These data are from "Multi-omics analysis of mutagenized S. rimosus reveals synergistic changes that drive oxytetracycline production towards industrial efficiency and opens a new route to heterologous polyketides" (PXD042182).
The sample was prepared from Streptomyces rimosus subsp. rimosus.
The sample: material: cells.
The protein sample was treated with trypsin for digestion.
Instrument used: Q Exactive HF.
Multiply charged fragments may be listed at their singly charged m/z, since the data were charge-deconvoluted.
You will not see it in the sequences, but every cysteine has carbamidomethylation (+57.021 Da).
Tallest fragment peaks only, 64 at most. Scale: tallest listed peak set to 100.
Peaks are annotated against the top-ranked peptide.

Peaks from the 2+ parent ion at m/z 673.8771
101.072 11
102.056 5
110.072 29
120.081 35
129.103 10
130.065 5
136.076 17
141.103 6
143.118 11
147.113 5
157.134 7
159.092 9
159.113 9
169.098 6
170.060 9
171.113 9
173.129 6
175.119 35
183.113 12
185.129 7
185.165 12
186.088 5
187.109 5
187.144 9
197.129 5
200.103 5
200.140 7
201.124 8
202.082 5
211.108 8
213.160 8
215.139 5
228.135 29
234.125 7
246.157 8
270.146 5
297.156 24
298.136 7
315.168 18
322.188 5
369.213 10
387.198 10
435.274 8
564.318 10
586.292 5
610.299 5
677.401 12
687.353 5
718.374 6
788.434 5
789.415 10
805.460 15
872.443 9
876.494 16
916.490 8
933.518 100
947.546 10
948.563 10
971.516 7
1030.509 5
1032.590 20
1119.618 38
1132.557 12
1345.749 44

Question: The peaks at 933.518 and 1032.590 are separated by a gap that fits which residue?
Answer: For a gap of 99.072, the match is valine (V), with residue mass 99.068.

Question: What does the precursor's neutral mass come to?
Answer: 1345.740 Da; that is (m/z − 1.00728) times 2.

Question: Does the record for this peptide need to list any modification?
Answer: No modification to report.

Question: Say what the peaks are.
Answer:
175.119 → y(1)+ +R
322.188 → y(2)+ +F
435.274 → y(3)+ +I
564.318 → y(4)+ +E
677.401 → y(5)+ +I
805.460 → y(6)+ +Q
876.494 → y(7)+ +A
933.518 → y(8)+ +G
1032.590 → y(9)+ +V
1119.618 → y(10)+ +S
228.135 → b(2)+ +LN
315.168 → b(3)+ +S
788.434 → y(6)-NH3+
916.490 → y(8)-NH3+
211.108 → b(2)-NH3+
297.156 → b(3)-H2O+
200.140 → a(2)+
159.113 → internal SV-CO
169.098 → internal SV-H2O
187.109 → internal SV
200.103 → internal AQ
202.082 → internal NS
101.072 → Q immonium
102.056 → E immonium
120.081 → F immonium

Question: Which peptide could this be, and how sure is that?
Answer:
- LNSVGAQIEIFR (prob. 0.99)